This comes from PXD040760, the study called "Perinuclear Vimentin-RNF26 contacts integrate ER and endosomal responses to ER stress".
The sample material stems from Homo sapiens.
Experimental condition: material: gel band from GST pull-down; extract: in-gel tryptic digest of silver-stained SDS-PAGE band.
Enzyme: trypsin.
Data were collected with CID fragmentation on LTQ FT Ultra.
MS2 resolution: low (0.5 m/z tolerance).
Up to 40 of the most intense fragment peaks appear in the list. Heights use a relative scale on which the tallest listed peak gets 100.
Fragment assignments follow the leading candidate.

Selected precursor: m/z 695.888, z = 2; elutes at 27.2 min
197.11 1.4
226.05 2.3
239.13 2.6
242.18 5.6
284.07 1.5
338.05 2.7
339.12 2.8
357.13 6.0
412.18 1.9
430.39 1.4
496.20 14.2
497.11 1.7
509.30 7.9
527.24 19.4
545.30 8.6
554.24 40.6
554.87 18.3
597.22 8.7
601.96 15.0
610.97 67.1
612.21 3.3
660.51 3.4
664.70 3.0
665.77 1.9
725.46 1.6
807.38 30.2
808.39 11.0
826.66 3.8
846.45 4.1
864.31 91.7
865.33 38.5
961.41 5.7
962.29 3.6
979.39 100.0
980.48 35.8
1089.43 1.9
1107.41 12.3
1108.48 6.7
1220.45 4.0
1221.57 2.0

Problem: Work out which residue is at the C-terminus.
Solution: Arginine, written R.

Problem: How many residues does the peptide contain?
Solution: Residue count: 13.

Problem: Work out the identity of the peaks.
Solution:
- y2 +YR, 338.05
- y4 +GT, 496.20
- y5 +T, 597.22
- y7 +PL, 807.38
- y8 +G, 864.31
- y9 +D, 979.39
- y10 +K, 1107.41
- y10++, 554.24
- y11 +L, 1220.45
- y11++, 610.97
- y12++ +V, 660.51
- b3 +AVL, 284.07
- b4 +K, 412.18
- b5 +D, 527.24
- y8-H2O, 846.45
- y9-H2O, 961.41
- y10-H2O, 1089.43
- y10-H2O++, 545.30
- y11-H2O++, 601.96
- b5-H2O, 509.30
- y4 isotope, 497.11
- y7 isotope, 808.39
- y8 isotope, 865.33
- y9 isotope, 980.48
- y10 isotope, 1108.48
- y11 isotope, 1221.57

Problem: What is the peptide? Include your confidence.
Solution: AVLKDGPLTGTYR, probability 0.99

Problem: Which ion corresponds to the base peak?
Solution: The ion observed at m/z 979.39 is y9. It represents the last 9 residues (DGPLTGTYR), charge 1+.